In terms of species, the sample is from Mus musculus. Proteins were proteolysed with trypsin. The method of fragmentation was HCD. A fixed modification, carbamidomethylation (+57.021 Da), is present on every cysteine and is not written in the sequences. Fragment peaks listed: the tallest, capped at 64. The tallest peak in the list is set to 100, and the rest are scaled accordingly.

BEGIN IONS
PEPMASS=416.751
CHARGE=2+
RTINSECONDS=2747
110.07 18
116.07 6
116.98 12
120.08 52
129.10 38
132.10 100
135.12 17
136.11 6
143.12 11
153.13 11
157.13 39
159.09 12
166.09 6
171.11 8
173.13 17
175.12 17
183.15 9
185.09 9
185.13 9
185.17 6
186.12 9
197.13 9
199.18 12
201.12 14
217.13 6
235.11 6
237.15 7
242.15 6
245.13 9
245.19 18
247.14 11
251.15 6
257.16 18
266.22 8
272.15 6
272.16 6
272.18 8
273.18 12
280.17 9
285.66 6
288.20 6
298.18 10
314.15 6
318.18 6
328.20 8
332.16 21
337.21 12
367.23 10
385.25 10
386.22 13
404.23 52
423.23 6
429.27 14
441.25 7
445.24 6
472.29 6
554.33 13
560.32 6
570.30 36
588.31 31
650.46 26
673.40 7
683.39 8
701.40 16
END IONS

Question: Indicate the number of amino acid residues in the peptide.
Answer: 8 residues.

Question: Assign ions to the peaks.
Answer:
y1+	132.10
y2+	245.19
y4+	429.27
b3+	257.16
b4+	404.23
b6+	588.31
b7+	701.40
b4-H2O+	386.22
b6-H2O+	570.30
b6-H2O++	285.66
b7-H2O+	683.39
a6+	560.32
a7+	673.40
int(PSL-H2O)	280.17
int(PSL)	298.18
int(FPS-H2O)	314.15
int(FPS)	332.16
int(FPSL)	445.24
imm(F)	120.08

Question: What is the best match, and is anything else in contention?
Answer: AGKFPSLL
Match confidence: 0.90